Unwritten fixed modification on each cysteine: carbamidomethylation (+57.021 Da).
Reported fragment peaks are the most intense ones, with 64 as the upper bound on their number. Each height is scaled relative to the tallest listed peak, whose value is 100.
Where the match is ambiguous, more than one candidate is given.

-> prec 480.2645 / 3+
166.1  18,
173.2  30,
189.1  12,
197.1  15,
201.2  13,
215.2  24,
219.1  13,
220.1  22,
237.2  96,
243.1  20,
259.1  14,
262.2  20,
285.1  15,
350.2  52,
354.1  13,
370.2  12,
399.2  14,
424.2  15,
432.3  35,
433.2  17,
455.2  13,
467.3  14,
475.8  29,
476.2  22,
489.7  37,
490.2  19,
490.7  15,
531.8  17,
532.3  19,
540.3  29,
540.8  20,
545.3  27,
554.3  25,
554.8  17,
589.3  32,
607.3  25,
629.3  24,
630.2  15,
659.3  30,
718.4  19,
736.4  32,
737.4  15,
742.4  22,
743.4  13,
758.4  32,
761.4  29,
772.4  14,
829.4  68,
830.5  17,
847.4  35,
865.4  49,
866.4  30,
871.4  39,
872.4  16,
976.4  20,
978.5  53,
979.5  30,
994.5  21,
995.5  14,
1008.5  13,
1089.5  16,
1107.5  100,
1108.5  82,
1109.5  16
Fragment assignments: 219.1 y2, 1089.5 y9, 237.2 b2, 350.2 b3, 607.3 b5, 736.4 b6, 865.4 b7, 978.5 b8, 489.7 b8++, 1107.5 b9, 554.3 b9++, 370.2 b9+++, 589.3 b5-H2O, 718.4 b6-H2O, 847.4 b7-H2O, 424.2 b7-H2O++, 545.3 y9++ or b9-H2O++, 737.4 b6 M+1, 866.4 b7 M+1, 979.5 b8 M+1, 1108.5 b9 M+1
Sequence: VHLKEEELEIIS
How sure: almost certain
Theoretical neutral mass: 1437.7715 Da
Precursor error: +0.1 ppm
Intensity explained: 47%

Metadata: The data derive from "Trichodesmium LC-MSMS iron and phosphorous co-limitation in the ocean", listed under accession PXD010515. The biological source of the sample is Trichodesmium erythraeum IMS101. Digestion was done with trypsin. Run on Orbitrap Fusion. Fragment tolerance: 0.5 m/z.